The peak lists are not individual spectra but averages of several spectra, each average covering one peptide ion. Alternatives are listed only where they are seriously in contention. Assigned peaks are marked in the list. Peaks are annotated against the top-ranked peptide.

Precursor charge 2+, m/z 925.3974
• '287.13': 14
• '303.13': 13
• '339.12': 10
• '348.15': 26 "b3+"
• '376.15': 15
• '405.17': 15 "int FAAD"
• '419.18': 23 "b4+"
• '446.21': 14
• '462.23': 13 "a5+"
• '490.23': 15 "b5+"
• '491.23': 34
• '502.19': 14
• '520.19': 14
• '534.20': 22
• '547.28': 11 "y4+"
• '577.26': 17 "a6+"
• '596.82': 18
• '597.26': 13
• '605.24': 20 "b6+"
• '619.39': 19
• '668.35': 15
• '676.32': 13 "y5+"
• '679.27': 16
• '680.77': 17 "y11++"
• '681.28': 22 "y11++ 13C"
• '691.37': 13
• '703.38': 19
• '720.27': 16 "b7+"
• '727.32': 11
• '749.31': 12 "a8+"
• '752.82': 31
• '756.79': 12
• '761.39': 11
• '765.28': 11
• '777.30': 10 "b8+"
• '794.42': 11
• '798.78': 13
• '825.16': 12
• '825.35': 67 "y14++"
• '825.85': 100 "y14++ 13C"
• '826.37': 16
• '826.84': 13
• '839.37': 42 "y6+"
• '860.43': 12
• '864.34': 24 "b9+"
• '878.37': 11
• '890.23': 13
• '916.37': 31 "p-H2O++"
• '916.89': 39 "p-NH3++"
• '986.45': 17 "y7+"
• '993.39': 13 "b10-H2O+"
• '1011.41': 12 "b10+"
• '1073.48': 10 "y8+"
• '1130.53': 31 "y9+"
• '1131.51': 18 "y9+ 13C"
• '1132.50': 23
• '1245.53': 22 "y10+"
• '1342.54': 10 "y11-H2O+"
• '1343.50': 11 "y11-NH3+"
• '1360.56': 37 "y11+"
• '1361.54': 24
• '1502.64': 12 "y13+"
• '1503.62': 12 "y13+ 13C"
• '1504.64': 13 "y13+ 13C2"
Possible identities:
  AEFAADN[+0.9840]GSFYEEDKR 99%
Mods: deamidation on N7
Chemical formula: C80H112N20O31
Share of listed intensity explained: 61%
Bonds covered: 11 of 15
Order taken from the database: A1-E2, E13-R16

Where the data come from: Sample species: Zea mays. Fragmented using CID.